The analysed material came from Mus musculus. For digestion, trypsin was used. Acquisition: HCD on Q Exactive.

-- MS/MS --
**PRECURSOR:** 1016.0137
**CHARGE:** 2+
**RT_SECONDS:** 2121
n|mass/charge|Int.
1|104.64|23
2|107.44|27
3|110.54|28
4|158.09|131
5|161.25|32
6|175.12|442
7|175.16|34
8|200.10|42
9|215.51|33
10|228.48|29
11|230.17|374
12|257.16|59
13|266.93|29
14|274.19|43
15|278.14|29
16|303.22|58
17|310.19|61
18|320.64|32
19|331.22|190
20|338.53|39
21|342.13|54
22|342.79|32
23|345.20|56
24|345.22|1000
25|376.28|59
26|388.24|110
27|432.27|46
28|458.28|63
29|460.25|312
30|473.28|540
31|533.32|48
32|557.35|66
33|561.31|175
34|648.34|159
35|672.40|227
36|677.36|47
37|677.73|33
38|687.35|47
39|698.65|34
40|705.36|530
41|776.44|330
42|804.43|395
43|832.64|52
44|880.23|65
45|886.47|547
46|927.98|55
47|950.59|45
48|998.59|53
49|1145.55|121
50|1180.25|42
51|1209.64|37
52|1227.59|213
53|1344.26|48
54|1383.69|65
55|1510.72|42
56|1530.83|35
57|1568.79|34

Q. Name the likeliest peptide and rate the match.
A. [TMT6plex]-TTESGVPEDGQLDAQVR
Probability correct: 0.99

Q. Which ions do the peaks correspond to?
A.
- y(1)-NH3, 158.09
- y(1), 175.12
- internal AQ, 200.10
- whole tag, 230.17
- y(2)-NH3, 257.16
- y(2), 274.19
- a(1), 303.22
- b(1), 331.22
- internal PED, 342.13
- b(2), 432.27
- y(4), 473.28
- a(3), 533.32
- b(3), 561.31
- b(4), 648.34
- a(5), 677.36
- b(5)-H2O, 687.35
- b(5), 705.36
- a(6), 776.44
- b(6), 804.43
- y(8), 886.47
- b(9), 1145.55
- y(11), 1227.59
- y(13), 1383.69

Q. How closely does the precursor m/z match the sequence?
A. Expected m/z 1016.0132; deviation +0.5 ppm.

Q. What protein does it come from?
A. Dedicator of cytokinesis protein 6 (Dock6, Q8VDR9), residues 94 to 110.

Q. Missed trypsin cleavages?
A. There are none.